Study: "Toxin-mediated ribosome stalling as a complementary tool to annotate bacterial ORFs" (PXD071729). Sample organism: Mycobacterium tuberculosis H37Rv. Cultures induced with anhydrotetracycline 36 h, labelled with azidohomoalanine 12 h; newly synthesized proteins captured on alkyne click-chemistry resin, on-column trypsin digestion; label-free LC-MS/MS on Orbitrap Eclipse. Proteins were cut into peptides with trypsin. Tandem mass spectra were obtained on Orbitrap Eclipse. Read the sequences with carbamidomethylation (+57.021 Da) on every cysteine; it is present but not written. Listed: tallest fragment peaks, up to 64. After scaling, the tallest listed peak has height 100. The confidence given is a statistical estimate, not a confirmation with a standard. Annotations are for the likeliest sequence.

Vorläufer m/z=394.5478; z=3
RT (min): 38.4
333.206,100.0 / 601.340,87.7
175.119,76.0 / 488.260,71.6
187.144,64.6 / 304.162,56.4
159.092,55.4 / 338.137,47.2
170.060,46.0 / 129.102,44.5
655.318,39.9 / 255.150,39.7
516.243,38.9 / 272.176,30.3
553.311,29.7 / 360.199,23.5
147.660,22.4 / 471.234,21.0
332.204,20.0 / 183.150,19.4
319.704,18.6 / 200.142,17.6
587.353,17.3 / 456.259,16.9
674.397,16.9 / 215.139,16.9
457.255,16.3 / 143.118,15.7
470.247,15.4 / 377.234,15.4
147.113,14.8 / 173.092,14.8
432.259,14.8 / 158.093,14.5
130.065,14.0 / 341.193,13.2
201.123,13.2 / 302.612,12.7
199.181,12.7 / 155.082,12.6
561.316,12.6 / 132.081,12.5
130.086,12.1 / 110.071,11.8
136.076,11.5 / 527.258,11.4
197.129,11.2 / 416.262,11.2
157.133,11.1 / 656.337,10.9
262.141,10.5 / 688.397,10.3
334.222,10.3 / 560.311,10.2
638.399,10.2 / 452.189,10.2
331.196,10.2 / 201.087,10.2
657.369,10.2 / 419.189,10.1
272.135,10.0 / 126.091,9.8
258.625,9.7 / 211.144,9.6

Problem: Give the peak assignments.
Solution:
y1 +R	175.119
y2 +E	304.162
y3 +D	419.189
y4 +P	516.243
y4^2	258.625
b4	456.259
b5 +P	553.311
y1-17	158.093
a2	143.118

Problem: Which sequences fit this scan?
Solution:
1. AVREPIPDER - 99%

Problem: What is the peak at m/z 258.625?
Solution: m/z 258.625 is due to y4^2, that is, the last 4 residues (PDER), charge 2+.

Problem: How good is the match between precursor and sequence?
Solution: Error +1.3 ppm vs. calculated m/z 394.5473.

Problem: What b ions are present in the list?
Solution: b4 and b5.